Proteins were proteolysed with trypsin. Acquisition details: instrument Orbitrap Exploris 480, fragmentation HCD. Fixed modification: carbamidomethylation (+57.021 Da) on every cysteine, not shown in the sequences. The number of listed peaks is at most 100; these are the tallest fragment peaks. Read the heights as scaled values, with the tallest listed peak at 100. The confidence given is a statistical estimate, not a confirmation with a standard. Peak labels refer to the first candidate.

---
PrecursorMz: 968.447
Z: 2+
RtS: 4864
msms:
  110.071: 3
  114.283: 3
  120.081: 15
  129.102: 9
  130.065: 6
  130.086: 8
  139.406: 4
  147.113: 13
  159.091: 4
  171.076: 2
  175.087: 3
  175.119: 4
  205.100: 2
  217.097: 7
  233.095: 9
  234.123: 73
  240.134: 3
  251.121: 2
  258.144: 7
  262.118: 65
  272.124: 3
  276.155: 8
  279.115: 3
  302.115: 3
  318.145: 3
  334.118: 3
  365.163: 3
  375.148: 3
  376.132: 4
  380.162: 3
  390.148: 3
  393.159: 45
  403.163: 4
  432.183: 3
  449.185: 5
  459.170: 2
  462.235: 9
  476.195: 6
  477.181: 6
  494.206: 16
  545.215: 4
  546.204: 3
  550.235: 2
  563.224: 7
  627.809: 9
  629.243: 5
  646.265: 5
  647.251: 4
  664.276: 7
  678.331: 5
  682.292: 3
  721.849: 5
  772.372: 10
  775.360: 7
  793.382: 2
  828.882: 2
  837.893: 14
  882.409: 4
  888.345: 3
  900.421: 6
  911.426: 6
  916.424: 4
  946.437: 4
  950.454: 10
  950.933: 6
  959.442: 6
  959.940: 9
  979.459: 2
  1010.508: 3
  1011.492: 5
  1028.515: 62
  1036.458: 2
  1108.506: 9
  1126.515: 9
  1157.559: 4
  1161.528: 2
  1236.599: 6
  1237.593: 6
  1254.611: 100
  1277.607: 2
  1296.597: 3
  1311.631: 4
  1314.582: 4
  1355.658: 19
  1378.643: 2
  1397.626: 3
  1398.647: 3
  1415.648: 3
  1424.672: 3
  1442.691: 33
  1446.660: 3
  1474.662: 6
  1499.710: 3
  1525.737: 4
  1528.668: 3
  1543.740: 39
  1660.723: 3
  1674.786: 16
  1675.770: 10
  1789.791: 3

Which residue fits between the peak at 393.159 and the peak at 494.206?
The observed gap, 101.047, agrees with the residue mass of threonine (T), 101.048.

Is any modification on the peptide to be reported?
No, none to report.

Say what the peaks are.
{"1254.61": "y10", "234.12": "a2", "262.12": "b2", "1028.52": "y8", "393.16": "b3", "1543.74": "y13", "1442.69": "y12", "1355.66": "y11", "1674.79": "y14", "494.21": "b4", "120.08": "Imm-F", "837.89": "y14^2", "147.11": "y1", "772.37": "y13^2", "627.81": "y10^2", "462.24": "y3", "129.10": "y1-H2O", "959.94": "precursor-NH3^2", "233.10": "internal MT", "130.09": "y1-NH3", "276.16": "y2", "258.14": "y2-H2O", "775.36": "y6", "563.22": "b5-H2O", "664.28": "b6-H2O", "1237.59": "y10-NH3", "1474.66": "b13", "1236.60": "y10-H2O", "477.18": "b4-NH3", "476.20": "b4-H2O", "959.44": "precursor-H2O^2", "911.43": "y15^2", "721.85": "y12^2", "678.33": "y11^2", "1011.49": "y8-NH3", "376.13": "b3-NH3", "1157.56": "y9", "403.16": "internal SEW", "1525.74": "y13-H2O", "159.09": "Imm-W", "1424.67": "y12-H2O", "1010.51": "y8-H2O", "380.16": "internal FMT", "1789.79": "b15", "1446.66": "a13", "375.15": "b3-H2O", "365.16": "a3", "279.12": "internal FM", "682.29": "b6", "1161.53": "b10", "828.88": "y14-H2O^2", "205.10": "internal MT-CO", "251.12": "internal FM-CO"}

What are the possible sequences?
NFMTSTPEPRPSEWEK
Confidence: confident, 99%

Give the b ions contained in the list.
b2, b3, b4, b6, b10, b13 and b15.

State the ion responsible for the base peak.
The signal at m/z 1254.611 is annotated y10: the last 10 residues (PEPRPSEWEK), charge 1+.